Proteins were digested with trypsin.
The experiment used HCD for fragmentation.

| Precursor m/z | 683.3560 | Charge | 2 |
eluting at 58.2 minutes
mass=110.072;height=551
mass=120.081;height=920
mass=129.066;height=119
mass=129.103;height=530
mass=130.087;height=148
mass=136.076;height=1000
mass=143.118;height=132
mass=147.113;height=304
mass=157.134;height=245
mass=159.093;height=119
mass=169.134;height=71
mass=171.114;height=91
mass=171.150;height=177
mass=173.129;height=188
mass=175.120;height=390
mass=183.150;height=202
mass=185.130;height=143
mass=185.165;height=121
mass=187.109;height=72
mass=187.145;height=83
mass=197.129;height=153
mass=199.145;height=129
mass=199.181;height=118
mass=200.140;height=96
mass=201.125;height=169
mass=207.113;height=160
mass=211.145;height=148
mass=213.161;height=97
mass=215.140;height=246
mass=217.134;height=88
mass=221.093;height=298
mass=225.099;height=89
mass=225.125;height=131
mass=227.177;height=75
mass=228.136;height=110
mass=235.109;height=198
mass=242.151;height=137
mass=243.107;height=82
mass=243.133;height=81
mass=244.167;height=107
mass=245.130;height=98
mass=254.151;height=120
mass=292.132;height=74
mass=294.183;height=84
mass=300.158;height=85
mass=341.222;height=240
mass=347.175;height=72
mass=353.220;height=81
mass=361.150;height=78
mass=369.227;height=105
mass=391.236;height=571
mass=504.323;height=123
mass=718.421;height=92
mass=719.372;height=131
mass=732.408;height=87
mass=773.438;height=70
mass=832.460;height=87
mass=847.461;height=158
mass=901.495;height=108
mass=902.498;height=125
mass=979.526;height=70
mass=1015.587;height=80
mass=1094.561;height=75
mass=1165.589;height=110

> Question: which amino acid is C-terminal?
It is lysine (K).

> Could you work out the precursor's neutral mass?
(m/z − 1.00728) × 2 = 1364.697 Da.

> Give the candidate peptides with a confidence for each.
YGANLEVDIPFK
Certainty: 99%

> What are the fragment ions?
120.081	imm. F
129.103	y1-H2O
130.087	y1-NH3
136.076	imm. Y
147.113	y1
221.093	b2
292.132	b3
294.183	y2
391.236	y3
504.323	y4
718.421	y6
847.461	y7

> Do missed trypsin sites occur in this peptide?
No, none.

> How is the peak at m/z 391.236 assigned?
The peak at m/z 391.236 belongs to y3, i.e. the last 3 residues (PFK), charge 1+.